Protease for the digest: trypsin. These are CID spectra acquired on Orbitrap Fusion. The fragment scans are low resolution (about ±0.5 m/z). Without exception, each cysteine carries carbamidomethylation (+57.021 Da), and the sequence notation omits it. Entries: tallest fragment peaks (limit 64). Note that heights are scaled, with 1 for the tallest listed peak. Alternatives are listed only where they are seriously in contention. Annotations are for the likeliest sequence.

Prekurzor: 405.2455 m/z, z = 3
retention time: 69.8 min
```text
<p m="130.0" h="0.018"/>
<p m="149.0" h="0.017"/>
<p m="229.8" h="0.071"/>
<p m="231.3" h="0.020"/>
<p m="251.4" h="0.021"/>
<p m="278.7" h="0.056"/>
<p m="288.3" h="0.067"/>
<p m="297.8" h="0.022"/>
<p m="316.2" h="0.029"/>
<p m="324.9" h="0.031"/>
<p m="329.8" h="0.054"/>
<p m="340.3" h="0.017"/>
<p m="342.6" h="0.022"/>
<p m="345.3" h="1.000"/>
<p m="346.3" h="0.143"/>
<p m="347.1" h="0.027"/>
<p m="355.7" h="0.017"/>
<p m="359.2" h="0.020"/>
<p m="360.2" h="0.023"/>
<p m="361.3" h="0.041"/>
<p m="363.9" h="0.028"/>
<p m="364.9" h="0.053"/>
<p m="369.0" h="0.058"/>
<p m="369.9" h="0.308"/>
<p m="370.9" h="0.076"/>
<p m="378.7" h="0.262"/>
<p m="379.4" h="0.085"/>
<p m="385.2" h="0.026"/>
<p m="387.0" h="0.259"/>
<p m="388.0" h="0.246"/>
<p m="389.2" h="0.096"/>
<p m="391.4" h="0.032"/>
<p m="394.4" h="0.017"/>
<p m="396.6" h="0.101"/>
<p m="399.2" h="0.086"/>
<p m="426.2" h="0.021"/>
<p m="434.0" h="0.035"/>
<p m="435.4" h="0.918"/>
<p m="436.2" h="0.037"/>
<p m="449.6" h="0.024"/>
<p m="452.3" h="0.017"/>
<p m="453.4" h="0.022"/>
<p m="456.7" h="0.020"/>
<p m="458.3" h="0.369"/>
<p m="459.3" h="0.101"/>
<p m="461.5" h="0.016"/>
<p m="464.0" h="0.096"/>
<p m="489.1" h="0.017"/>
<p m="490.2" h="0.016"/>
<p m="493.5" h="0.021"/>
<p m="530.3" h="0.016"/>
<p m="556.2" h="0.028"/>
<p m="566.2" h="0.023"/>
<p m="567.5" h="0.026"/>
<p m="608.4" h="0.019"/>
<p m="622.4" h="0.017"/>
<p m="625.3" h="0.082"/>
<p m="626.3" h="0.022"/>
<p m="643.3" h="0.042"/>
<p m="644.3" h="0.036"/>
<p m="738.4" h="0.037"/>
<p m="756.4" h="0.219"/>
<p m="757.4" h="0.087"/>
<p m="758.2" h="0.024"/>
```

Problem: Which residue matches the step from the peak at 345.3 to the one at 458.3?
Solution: Spacing 113.0 -> leucine or isoleucine (L/I), residue mass 113.1.

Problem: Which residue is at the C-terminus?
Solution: Arginine [R].

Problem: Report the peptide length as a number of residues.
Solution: The peptide has 11 residues.

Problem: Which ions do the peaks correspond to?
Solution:
* 345.3 = y3
* 435.4 = b8(2+)
* 458.3 = y4
* 369.9 = b7-H2O(2+)
* 378.7 = b7(2+)
* 756.4 = b7
* 459.3 = y4 isotope
* 464.0 = b9(2+)
* 757.4 = b7 isotope
* 399.2 = precursor-H2O(3+)
* 625.3 = b6-H2O
* 288.3 = y2
* 278.7 = b5(2+)
* 329.8 = y6(2+)
* 643.3 = b6
* 738.4 = b7-H2O
* 556.2 = b5
* 626.3 = b6-H2O isotope

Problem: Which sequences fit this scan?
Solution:
#1 HSFIASLLGIR [99%]